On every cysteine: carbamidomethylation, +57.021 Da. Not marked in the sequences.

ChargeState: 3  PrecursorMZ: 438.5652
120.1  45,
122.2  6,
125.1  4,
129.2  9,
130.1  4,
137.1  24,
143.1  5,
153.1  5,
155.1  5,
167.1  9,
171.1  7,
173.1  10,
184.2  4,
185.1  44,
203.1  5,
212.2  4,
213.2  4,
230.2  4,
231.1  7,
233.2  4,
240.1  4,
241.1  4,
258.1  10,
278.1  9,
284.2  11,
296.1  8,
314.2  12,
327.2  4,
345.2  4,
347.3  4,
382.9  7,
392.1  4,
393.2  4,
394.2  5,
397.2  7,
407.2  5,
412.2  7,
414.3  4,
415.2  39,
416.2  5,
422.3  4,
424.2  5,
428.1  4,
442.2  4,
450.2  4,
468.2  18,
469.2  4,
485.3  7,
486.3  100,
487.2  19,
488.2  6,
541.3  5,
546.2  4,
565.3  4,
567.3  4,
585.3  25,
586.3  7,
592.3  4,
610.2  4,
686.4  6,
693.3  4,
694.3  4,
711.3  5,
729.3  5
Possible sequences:
1. FK(+8)QESTVATER(+10), 99%
Chemical formula: C43[13C]12H90N10[15N]6O20 | Bonds covered: 9 of 10 | Protein match: Pinin (PNN, Q9H307) | Position in protein: 156-166 | Protein's organism: Homo sapiens | Neutral mass: 1312.674 Da | Order not fixed by the main ion series: F1-K2
Ions assigned:
- y1, 185.1
- y2, 314.2
- y3, 415.2
- y4, 486.3
- y5, 585.3
- y6, 686.4
- b2, 284.2
- b3, 412.2
- b4, 541.3
- b6, 729.3
- b8^2, 450.2
- b10^2, 565.3
- y1-H2O, 167.1
- y2-H2O, 296.1
- y3-H2O, 397.2
- y4-H2O, 468.2
- b3-H2O, 394.2
- imm F, 120.1
- y3 M+1, 416.2
- y4-H2O M+1, 469.2
- y4 M+1, 487.2
- y5 M+1, 586.3

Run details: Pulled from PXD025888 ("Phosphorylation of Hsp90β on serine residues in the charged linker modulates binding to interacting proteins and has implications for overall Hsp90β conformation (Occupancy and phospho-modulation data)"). The sample was prepared from Homo sapiens. Hsp90β immunopurified, SDS-PAGE, trypsin/LysC digestion, SILAC heavy reference mixed 1:1; or miST digestion with TiO2 phosphopeptide enrichment. Orbitrap Fusion, nanoLC C18, PRM or DDA. Instrument = Orbitrap Fusion. Fragment tolerance: 0.5 m/z.